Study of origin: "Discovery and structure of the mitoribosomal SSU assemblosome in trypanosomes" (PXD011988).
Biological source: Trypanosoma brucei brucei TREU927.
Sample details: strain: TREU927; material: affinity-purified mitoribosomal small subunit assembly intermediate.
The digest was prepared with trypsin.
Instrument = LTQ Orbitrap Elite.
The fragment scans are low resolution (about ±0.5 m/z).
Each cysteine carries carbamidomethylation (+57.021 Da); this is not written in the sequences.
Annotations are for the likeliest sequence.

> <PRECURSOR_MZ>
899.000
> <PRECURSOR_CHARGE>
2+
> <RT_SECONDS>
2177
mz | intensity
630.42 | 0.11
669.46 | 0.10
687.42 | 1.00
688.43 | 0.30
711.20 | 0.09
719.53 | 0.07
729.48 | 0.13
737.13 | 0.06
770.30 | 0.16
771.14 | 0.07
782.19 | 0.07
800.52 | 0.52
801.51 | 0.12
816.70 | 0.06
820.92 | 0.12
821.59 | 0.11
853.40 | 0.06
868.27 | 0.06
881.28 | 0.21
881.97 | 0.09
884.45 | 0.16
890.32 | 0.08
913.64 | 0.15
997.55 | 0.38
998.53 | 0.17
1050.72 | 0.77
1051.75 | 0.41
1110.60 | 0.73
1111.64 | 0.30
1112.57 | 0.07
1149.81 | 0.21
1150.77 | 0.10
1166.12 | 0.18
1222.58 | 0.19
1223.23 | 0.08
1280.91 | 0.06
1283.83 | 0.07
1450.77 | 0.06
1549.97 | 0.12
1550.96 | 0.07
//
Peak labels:
- 630.42: b7-H2O
- 669.46: y7-H2O
- 687.42: y7
- 688.43: y7 isotope
- 719.53: a8
- 729.48: b8-H2O
- 800.52: y8
- 801.51: y8 isotope
- 820.92: y16²⁺
- 884.45: b9
- 913.64: y9
- 997.55: b10
- 998.53: b10 isotope
- 1050.72: y10
- 1051.75: y10 isotope
- 1110.60: b11
- 1111.64: b11 isotope
- 1149.81: y11
- 1150.77: y11 isotope
- 1280.91: y12
- 1450.77: b15
- 1549.97: b16
- 1550.96: b16 isotope
Candidate: GVTTGTMVHILPGSVVTK, probability 99%
Chemical formula: C79H137N21O24S
Calculated mass: 1795.9866 Da
Backbone bonds with an ion: 9 of 17
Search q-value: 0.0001
Source protein: Uncharacterized protein (Tb11.01.2650, Q383J1)
Protein's organism: Trypanosoma brucei
Observed mass: 1795.985 Da